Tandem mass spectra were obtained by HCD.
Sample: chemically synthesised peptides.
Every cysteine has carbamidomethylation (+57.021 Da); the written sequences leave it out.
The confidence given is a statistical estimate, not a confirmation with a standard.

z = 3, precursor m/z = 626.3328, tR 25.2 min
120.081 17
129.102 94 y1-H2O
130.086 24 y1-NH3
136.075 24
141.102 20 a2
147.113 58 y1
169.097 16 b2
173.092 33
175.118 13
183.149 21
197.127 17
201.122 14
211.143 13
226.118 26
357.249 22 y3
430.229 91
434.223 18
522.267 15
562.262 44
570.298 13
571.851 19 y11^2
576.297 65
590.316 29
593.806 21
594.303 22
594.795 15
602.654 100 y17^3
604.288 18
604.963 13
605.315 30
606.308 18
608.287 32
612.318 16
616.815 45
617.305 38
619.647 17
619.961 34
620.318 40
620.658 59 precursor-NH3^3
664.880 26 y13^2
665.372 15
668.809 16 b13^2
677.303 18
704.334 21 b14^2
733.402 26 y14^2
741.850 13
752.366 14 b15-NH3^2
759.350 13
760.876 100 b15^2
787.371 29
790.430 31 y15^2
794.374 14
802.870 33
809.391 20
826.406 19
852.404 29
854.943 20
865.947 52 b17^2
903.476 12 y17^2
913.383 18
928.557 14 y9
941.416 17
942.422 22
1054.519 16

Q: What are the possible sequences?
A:
  APENHADTIGSSRAIPIK | 0.99